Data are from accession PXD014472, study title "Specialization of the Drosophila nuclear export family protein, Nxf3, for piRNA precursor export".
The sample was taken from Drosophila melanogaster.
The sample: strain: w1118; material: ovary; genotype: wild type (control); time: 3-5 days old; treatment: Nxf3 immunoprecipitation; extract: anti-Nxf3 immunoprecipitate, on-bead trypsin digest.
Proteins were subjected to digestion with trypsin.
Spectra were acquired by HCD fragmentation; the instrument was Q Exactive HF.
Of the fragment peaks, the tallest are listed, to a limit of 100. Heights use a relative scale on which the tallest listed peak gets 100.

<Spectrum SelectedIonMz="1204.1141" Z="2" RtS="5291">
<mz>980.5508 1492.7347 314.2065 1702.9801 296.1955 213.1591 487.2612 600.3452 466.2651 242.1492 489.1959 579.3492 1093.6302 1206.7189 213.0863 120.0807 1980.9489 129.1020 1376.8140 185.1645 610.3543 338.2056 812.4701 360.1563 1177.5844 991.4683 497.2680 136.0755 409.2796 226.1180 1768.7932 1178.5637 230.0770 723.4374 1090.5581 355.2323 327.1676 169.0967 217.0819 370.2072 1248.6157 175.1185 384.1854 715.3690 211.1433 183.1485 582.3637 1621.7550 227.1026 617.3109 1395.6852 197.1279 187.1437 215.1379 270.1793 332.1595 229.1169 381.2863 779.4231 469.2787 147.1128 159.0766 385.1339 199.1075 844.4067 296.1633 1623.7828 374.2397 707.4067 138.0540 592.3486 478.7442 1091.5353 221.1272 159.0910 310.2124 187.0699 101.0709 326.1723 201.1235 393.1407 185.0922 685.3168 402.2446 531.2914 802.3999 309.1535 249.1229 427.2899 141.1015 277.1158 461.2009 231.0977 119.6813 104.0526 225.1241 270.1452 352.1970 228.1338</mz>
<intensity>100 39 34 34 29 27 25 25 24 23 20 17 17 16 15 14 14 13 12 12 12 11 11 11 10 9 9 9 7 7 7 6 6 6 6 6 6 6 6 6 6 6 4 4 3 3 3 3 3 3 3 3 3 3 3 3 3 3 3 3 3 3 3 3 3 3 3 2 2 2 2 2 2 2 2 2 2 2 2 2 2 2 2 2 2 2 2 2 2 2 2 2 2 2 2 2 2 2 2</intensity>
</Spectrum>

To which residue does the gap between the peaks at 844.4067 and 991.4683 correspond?
That is a gap of 147.0616, so it matches phenylalanine (F) (residue mass 147.0684).

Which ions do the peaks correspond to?
120.0807 [Imm-F]; 175.1185 [y1+]; 185.1645 [a2+]; 213.1591 [b2+]; 296.1955 [b3-H2O+]; 314.2065 [b3+]; 326.1723 [internal LPD]; 360.1563 [internal PDF]; 409.2796 [b4-H2O+]; 427.2899 [b4+]; 487.2612 [y5+]; 489.1959 [internal PDFE]; 600.3452 [y6+]; 715.3690 [y7+]; 844.4067 [y8+]; 991.4683 [y9+]; 1090.5581 [y10+]; 1177.5844 [y11+]; 1248.6157 [y12+]; 1395.6852 [y13+]; 1492.7347 [y14+]; 1980.9489 [y18+]

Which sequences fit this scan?
LVTLPDFEPFASVFEDIPSAGR [confident, 99%]

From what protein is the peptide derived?
RE40293p (CG7668, Q8SYR0), residues 238 to 259; number of other genes with the same peptide: 1.

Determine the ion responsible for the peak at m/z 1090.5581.
m/z 1090.5581 is labelled y10+, which refers to the last 10 residues (VFEDIPSAGR), charge 1+.

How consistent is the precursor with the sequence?
Against the calculated m/z of 1204.1126, the error is +1.2 ppm.

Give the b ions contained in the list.
b2, b3 and b4.